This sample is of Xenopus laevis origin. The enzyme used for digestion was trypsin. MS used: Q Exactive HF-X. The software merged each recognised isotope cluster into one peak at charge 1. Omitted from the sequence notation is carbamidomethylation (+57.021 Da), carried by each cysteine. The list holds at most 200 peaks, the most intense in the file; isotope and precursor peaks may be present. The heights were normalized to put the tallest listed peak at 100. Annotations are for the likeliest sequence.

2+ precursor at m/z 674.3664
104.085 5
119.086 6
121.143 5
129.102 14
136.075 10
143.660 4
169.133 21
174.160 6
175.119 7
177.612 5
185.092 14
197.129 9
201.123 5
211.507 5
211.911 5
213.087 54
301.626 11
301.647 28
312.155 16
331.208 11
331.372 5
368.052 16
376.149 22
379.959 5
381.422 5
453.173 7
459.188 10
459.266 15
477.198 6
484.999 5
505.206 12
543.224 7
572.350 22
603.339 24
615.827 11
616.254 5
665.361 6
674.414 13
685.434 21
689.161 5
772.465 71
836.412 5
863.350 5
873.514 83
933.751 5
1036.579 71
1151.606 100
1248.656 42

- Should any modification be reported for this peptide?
  No, none.

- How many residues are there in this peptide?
  It has 12 residues.

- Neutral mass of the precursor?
  A neutral mass of 1346.718 Da follows from (m/z − 1.00728) × 2.

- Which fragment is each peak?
  y1 +R (175.119), y3 +GV (331.208), y4 +Q (459.266), y5 +L (572.350), y6 +L (685.434), y7 +S (772.465), y8 +T (873.514), y9 +Y (1036.579), y10 +D (1151.606), y11 +P (1248.656), b2 +VP (197.129), b3 +D (312.155), y11-H2O^2+ (615.827), a2 (169.133), precursor-H2O^2+ (665.361), PD-CO internal (185.092), SL internal (201.123), PD internal (213.087), PDY internal (376.149), PDYT internal (477.198), Imm-Y (136.075)

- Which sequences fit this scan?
  VPDYTSLLQGVR (0.99)

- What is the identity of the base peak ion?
  That's y10 at m/z 1151.606, in other words the last 10 residues (DYTSLLQGVR), charge 1+.

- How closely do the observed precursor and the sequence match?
  The theoretical m/z is 674.3670, which gives an error of -0.9 ppm.

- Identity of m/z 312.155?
  The m/z 312.155 peak is b3, meaning the first 3 residues (VPD), charge 1+.

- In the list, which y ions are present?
  y1, y3, y4, y5, y6, y7, y8, y9, y10 and y11.